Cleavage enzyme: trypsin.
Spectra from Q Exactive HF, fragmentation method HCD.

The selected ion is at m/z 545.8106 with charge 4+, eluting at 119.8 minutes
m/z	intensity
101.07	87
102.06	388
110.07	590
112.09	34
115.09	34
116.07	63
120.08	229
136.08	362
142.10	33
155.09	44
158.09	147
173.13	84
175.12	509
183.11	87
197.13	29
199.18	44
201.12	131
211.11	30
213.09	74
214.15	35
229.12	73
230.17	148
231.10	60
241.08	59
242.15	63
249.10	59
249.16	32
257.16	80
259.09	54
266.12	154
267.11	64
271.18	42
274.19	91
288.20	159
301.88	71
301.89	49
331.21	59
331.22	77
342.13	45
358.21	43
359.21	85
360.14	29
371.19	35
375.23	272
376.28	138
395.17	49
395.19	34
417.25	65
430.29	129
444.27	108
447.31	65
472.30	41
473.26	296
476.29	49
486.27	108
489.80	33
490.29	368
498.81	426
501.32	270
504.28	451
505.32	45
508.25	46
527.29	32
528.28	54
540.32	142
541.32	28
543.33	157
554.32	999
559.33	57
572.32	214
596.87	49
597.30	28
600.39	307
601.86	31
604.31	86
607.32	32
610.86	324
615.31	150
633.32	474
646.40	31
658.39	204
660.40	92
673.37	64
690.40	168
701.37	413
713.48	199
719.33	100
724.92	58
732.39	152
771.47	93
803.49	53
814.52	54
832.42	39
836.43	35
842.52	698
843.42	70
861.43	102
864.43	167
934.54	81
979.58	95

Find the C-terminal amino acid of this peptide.
R, arginine.

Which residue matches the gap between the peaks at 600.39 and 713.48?
gap=113.09; residue=leucine or isoleucine (L/I); residue mass=113.08

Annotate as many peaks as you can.
554.32  b8 2+
842.52  b6
110.07  immonium H
175.12  y1
633.32  y5
504.28  y4
102.06  immonium E
490.29  b7 2+
610.86  b9 2+
600.39  b4
375.23  y3
501.32  b3
713.48  b5
266.12  int HQ
732.39  y6
615.31  y5-H2O
230.17  tag ion
158.09  y1-NH3
201.12  int TV
430.29  b2
486.27  y4-H2O
861.43  y7
979.58  b7
660.40  b10 2+
274.19  y2
183.11  int TV-H2O
101.07  immonium Q
173.13  int TV-CO
257.16  y2-NH3
331.22  b1
213.09  int ET-H2O
229.12  int VE
843.42  y7-H2O
267.11  int EH
242.15  int QL
231.10  int ET
241.08  int EE-H2O
249.10  int EH-H2O
724.92  b11 2+
259.09  int EE
814.52  a6
395.17  int EHQ
508.25  int LEHQ
342.13  int EET-H2O
358.21  y3-NH3
214.15  int QL-CO
112.09  immonium R-NH3
601.86  b9-H2O 2+
211.11  int VE-H2O
360.14  int EET

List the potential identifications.
* (tmt)-TVAVLEHQLVEVEETVR, high, 99%

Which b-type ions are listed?
b1, b2, b3, b4, b5, b6, b7, b8, b9, b10 and b11.

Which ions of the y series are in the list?
y1, y2, y3, y4, y5, y6 and y7.

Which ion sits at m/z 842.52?
m/z 842.52 is due to b6, that is, the first 6 residues (TVAVLE), charge 1+.

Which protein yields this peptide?
Tripartite motif-containing protein 72 (Trim72, Q1XH17), residues 150 to 166.